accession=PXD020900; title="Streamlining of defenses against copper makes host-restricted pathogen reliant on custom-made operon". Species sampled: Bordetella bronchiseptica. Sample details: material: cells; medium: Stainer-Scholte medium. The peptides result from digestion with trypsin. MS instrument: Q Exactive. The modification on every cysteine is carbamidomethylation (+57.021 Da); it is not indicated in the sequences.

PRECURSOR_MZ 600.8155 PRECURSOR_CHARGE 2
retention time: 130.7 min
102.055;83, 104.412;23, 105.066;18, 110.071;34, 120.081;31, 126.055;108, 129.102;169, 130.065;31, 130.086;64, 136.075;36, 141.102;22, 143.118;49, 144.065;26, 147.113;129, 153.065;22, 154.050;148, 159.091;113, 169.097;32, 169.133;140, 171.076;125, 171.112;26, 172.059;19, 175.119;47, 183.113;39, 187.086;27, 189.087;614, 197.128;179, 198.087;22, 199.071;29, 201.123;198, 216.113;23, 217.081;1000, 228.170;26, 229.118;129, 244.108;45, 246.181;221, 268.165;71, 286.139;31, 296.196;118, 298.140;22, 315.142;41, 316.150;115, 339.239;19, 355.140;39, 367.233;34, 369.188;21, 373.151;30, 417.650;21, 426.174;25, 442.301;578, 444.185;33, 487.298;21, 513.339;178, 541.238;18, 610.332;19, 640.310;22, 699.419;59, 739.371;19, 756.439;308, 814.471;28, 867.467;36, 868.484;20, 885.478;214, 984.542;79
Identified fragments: 102.055 is E immonium; 129.102 is y1-H2O; 130.086 is y1-NH3; 141.102 is internal AP-CO; 147.113 is y1; 159.091 is W immonium; 169.097 is internal AP; 169.133 is internal PV-CO; 189.087 is a2; 197.128 is internal PV; 199.071 is b2-H2O; 201.123 is internal EV-CO; 216.113 is internal GW-CO; 217.081 is b2; 228.170 is y2-H2O; 229.118 is internal EV; 244.108 is internal GW; 246.181 is y2; 268.165 is internal APV; 286.139 is internal VEG; 296.196 is internal PVV; 298.140 is b3-H2O; 315.142 is internal GWA; 316.150 is b3; 355.140 is internal EGW-H2O; 367.233 is internal APVV; 373.151 is internal EGW; 442.301 is y4; 444.185 is internal EGWA; 513.339 is y5; 699.419 is y6; 756.439 is y7; 867.467 is y8-H2O; 885.478 is y8; 984.542 is y9
Possible sequences:
1) SEVEGWAPVVK (very high)
Modified residues: none | Molecular formula: C55H85N13O17 | Intensity explained: 83% | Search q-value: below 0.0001 | Protein: Tripartite tricarboxylate transporter family receptor (L490_1500, A0ABR4R8Y7) | Position in protein: 313-323